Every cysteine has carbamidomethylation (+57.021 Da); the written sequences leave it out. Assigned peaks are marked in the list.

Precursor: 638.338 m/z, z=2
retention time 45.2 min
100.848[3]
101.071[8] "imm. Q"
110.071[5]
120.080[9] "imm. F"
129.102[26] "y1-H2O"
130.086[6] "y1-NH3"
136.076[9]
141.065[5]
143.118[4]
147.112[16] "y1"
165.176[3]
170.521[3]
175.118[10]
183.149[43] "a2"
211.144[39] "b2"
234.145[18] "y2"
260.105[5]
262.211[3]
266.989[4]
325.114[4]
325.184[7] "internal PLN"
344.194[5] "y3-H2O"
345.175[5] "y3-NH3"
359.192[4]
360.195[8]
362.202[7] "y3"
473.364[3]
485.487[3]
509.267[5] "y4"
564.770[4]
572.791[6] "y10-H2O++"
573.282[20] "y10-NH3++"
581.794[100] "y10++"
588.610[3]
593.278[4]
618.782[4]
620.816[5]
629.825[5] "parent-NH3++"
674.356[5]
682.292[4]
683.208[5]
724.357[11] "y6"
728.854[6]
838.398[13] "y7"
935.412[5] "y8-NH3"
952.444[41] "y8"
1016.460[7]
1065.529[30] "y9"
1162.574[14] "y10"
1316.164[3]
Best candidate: IPLNNSQFQSK
Est. probability: 99%
Calculated mass: 1274.6619 Da; Intensity explained: 78%; Cleavages seen: 9 of 10; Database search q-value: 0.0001; Precursor neutral mass: 1274.661 Da

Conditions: The sample comes from Marchantia polymorpha. The sample: run type: fraction series; material: thallus with rhizoids; pooled conditions: Tak-1, Tak-2, Mpfer-1, Mpmri-1; extract: strong cation exchange fractionation; fraction: SCX fraction 7. enzyme=trypsin. The fragmentation method was HCD, and the measurements were made on Q Exactive Plus.